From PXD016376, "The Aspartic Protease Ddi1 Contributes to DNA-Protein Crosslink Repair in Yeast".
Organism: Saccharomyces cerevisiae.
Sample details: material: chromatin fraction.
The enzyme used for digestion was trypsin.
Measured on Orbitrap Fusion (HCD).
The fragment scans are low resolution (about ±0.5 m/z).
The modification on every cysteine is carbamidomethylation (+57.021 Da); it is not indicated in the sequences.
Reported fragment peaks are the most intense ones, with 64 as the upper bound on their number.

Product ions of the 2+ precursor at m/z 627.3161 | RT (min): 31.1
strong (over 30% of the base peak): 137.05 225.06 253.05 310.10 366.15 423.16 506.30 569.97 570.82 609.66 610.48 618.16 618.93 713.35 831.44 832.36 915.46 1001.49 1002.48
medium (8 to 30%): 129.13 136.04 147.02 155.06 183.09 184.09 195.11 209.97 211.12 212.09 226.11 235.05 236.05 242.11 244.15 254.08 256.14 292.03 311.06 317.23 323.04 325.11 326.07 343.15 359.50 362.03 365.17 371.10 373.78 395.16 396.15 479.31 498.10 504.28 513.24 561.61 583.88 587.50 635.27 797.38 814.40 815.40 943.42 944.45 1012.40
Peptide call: DHGLPVEYSTK[+8.0142]
Match confidence: 99%
Modifications: a heavy SILAC label on K11
Elemental formula: C49[13C]6H84N12[15N]2O19
Backbone bonds with an ion: 9 of 10
Neutral mass: 1252.618 Da
Annotated peaks:
  155.06 y1
  256.14 y2
  343.15 y3
  506.30 y4
  635.27 y5
  831.44 y7
  944.45 y8
  1001.49 y9
  569.97 y10²⁺
  253.05 b2
  310.10 b3
  423.16 b4
  137.05 y1-H2O
  325.11 y3-H2O
  814.40 y7-NH3
  235.05 b2-H2O
  292.03 b3-H2O
  225.06 a2
  395.16 a4
  618.16 precursor-H2O²⁺
  136.04 Imm-Y
  815.40 y7-NH3 isotope
  832.36 y7 isotope
  1002.48 y9 isotope